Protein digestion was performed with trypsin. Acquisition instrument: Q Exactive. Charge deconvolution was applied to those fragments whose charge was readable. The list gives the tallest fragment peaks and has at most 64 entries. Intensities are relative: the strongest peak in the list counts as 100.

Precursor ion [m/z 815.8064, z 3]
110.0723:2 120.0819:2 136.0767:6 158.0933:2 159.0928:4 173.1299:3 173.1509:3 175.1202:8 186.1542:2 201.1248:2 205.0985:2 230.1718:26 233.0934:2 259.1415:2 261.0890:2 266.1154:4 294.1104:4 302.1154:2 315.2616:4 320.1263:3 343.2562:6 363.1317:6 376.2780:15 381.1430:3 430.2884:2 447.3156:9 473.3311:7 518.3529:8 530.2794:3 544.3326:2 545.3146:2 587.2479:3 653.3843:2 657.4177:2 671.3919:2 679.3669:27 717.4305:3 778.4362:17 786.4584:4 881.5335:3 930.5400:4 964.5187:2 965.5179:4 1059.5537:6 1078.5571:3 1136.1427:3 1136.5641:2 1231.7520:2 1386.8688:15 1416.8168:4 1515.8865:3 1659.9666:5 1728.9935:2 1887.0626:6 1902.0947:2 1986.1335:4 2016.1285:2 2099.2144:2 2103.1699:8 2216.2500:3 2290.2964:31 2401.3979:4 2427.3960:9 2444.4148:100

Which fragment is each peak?
175.1202 -> y1, 717.4305 -> y7, 930.5400 -> y9, 1386.8688 -> y11, 1659.9666 -> y14, 1902.0947 -> y16, 2016.1285 -> y17, 2103.1699 -> y18, 343.2562 -> b1, 430.2884 -> b2, 544.3326 -> b3, 657.4177 -> b4, 786.4584 -> b5, 1059.5537 -> b8, 1416.8168 -> b9, 1515.8865 -> b10, 1728.9935 -> b12, 1887.0626 -> b14, 1986.1335 -> b15, 2099.2144 -> b16, 158.0933 -> y1-NH3, 259.1415 -> y2-NH3, 315.2616 -> a1, 230.1718 -> whole tag

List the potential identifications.
[TMT6plex]-ISNLQ[Deamidated]TGDK[TMT6plex]VNVTGVLATR
Probability correct: 99%

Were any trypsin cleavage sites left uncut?
Total missed: 1 (after K9).